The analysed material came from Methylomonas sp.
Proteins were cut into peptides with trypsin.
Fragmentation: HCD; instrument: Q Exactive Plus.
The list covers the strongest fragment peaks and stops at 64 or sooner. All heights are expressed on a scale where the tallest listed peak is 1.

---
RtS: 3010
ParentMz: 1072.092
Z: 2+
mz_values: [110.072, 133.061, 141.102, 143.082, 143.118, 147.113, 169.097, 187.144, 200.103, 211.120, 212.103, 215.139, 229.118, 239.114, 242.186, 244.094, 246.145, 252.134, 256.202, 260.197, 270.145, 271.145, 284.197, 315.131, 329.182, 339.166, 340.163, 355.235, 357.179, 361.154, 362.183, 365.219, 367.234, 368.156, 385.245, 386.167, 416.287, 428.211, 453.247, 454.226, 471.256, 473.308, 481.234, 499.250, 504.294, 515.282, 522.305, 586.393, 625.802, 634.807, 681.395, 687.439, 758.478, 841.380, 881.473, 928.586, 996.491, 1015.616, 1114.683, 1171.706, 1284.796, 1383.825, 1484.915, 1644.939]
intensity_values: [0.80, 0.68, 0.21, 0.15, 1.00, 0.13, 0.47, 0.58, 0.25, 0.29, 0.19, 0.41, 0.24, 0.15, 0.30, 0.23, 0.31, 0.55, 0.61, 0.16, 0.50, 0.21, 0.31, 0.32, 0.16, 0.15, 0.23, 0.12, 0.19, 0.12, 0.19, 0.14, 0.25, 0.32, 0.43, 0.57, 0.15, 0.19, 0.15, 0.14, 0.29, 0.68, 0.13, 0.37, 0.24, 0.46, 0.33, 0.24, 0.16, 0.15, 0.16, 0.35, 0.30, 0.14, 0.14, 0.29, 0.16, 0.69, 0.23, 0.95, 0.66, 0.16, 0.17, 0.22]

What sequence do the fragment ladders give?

The 2+ precursor at m/z 1072.092 corresponds to a neutral mass of 2142.169 Da.

Reading from the C-terminal end, the y series starts at water plus a proton (19.018):
y1 147.113: +128.095 = K
y2 260.197: +113.084 = L/I
y? 416.287: +156.090 = a gap that could be R, or G + V
y? 473.308: +57.021 = G
y? 586.393: +113.085 = L/I
y? 687.439: +101.046 = T
y? 758.478: +71.039 = A
y? 928.586: +170.108 = a gap that could be A + V, or G + L/I
y? 1015.616: +87.030 = S
y? 1114.683: +99.067 = V
y? 1171.706: +57.023 = G
y? 1284.796: +113.090 = L/I
y? 1484.915: +200.119 = a gap that could be L/I + S, or T + V
y? 1644.939: +160.024 = C(+57.02)
Step from the last y ion to MH+: 498.24 = an unresolved gap

From a start of one proton (1.007), the b ions read from the N-terminal end:
b2 143.082: +142.075 = maybe A + A
b3 200.103: +57.021 = G
b? 386.167: +186.064 = a gap that could be W, or A + D, or E + G
b? 499.250: +113.083 = L/I

Combined: {142.075}G{186.064}LC(cam){200.119}LGVS{170.108}ATLG{156.090}LK. These steps give only the mass of each gap. Leu and Ile weigh the same, so both are written L.

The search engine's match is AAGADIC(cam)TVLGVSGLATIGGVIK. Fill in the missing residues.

AA weighs 142.074, for the gap of 142.075.
AD weighs 186.064, for the gap of 186.064.
TV weighs 200.116, for the gap of 200.119.
GL weighs 170.106, for the gap of 170.108.
GV weighs 156.090, for the gap of 156.090.
Whole peptide: calculated 2142.172 Da, measured 2142.169.

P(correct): 99%
Peaks accounted for:
147.113	y1+
260.197	y2+
416.287	y4+
473.308	y5+
586.393	y6+
687.439	y7+
758.478	y8+
928.586	y10+
1015.616	y11+
1114.683	y12+
1171.706	y13+
1284.796	y14+
1484.915	y16+
1644.939	y17+
143.082	b2+
200.103	b3+
386.167	b5+
499.250	b6+
242.186	y2-H2O+
368.156	b5-H2O+
841.380	b9-H2O+
471.256	a6+
244.094	int. GAD
315.131	int. AGAD
329.182	int. SGLA
357.179	int. GADI
361.154	int. C(cam)TV